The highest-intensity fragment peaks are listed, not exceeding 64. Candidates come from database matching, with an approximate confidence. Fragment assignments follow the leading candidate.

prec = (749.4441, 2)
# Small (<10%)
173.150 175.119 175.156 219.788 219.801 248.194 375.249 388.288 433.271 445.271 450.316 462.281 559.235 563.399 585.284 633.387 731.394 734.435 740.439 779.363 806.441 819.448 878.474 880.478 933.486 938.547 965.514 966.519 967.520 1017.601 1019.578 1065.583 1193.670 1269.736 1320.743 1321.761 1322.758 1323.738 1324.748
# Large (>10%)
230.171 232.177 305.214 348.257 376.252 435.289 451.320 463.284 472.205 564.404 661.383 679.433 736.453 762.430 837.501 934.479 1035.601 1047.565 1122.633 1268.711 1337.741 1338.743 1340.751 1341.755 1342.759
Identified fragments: 376.252: b1 | 463.284: b2 | 564.404: y2 | 451.320: y1 | 934.479: b7 | 1035.601: y7 | 305.214: whole tag | 736.453: y4 | 1122.633: y8 | 348.257: a1 | 837.501: y5 | 1047.565: b8 | 661.383: b4 | 435.289: a2 | 762.430: b5 | 679.433: y3 | 472.205: int(PTTGD) | 938.547: y6 | 740.439: precursor-H2O++ | 819.448: b6 | 734.435: a5 | 445.271: b2-H2O | 585.284: int(PTTGDI) | 633.387: a4
Proposed peptide: [+304.2071]-ASPTTGDIK[+304.2071]
Certainty: firm
Modifications: a TMTpro tag on the N-terminus and a TMTpro tag on K9
Chemical formula: C53[13C]14H114N12[15N]4O21
Calculated monoisotopic mass: 1496.8696 Da
Precursor mass error: +2.7 ppm
Intensity explained: 62%
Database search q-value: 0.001
Precursor neutral mass: 1496.874 Da
Residues the ladder does not order: none

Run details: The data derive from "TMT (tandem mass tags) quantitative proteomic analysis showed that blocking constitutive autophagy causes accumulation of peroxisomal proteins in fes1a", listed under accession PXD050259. The biological material was derived from Arabidopsis thaliana. Sample details: material: seedlings; medium: MS solid medium. The digesting enzyme was trypsin. Instrument: Q Exactive HF, HCD.